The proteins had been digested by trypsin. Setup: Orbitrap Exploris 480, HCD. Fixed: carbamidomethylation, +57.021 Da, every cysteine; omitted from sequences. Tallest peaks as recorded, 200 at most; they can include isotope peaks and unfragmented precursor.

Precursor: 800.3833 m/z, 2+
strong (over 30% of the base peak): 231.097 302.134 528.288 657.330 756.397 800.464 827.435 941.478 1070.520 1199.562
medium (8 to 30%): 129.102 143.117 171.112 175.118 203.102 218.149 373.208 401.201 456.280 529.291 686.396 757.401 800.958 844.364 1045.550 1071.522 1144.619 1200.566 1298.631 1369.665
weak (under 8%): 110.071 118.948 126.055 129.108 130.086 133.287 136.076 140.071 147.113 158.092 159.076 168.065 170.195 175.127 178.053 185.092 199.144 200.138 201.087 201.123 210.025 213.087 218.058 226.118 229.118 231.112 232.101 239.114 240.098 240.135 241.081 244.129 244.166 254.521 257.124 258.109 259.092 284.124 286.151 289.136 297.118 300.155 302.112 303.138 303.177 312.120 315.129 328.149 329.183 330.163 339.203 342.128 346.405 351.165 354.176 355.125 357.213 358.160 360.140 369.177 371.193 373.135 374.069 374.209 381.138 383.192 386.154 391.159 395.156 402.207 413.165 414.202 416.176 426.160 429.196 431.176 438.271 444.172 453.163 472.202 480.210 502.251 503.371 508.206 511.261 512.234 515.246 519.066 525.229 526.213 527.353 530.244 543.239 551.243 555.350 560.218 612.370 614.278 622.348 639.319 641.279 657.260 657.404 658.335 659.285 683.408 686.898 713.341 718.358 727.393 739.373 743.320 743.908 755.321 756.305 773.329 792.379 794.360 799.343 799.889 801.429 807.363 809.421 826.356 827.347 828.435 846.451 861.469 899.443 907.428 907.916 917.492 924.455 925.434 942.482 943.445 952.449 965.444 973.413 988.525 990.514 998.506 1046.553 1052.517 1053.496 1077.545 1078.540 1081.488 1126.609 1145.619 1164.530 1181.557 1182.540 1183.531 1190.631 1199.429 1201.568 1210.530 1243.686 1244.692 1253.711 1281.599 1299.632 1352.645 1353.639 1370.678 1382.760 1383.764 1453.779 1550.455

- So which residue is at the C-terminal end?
  Arginine, i.e. R.

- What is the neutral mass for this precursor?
  1598.752 Da, the result of (m/z minus 1.00728) times 2.

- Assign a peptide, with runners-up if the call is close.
  TEAVEENAVEPQQR 99%

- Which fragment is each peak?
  {"143.117": "int. AV-CO", "158.092": "y1-NH3", "171.112": "int. AV", "175.118": "y1", "201.087": "int. EA", "201.123": "int. VE-CO", "203.102": "a2", "213.087": "b2-H2O", "226.118": "int. PQ", "229.118": "int. VE", "231.097": "b2", "232.101": "b2 iso1", "241.081": "int. EE-H2O", "257.124": "int. QQ", "259.092": "int. EE", "284.124": "b3-H2O", "286.151": "y2-NH3", "297.118": "int. ENA-H2O", "300.155": "int. EAV", "302.134": "b3", "303.138": "b3 iso1", "303.177": "y2", "315.129": "int. ENA", "354.176": "int. PQQ", "355.125": "int. EEN-H2O", "358.160": "int. VEE", "373.135": "int. EEN", "373.208": "a4", "374.209": "a4 iso1", "383.192": "b4-H2O", "401.201": "b4", "402.207": "b4 iso1", "429.196": "int. EAVE", "444.172": "int. EENA", "472.202": "int. VEEN", "502.251": "a5", "511.261": "y4-NH3", "512.234": "b5-H2O", "528.288": "y4", "529.291": "y4 iso1", "530.244": "b5", "639.319": "y5-H2O", "641.279": "b6-H2O", "657.330": "y5", "658.335": "y5 iso1", "659.285": "b6", "739.373": "y6-NH3", "755.321": "b7-H2O", "756.305": "b7-NH3", "756.397": "y6", "757.401": "y6 iso1", "773.329": "b7", "809.421": "y7-H2O", "826.356": "b8-H2O", "827.347": "b8-NH3", "827.435": "y7", "828.435": "y7 iso1", "844.364": "b8", "924.455": "y8-NH3", "941.478": "y8", "942.482": "y8 iso1", "1052.517": "y9-H2O", "1053.496": "y9-NH3", "1070.520": "y9", "1071.522": "y9 iso1", "1181.557": "y10-H2O", "1182.540": "y10-NH3", "1199.562": "y10", "1200.566": "y10 iso1", "1201.568": "y10 iso2", "1281.599": "y11-NH3", "1298.631": "y11", "1299.632": "y11 iso1", "1352.645": "y12-NH3", "1353.639": "y12-NH3 iso1", "1369.665": "y12", "1370.678": "y12 iso1"}

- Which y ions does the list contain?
  y1, y2, y4, y5, y6, y7, y8, y9, y10, y11 and y12.

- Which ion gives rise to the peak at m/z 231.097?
  Peak m/z 231.097 -> b2: the first 2 residues (TE), charge 1+.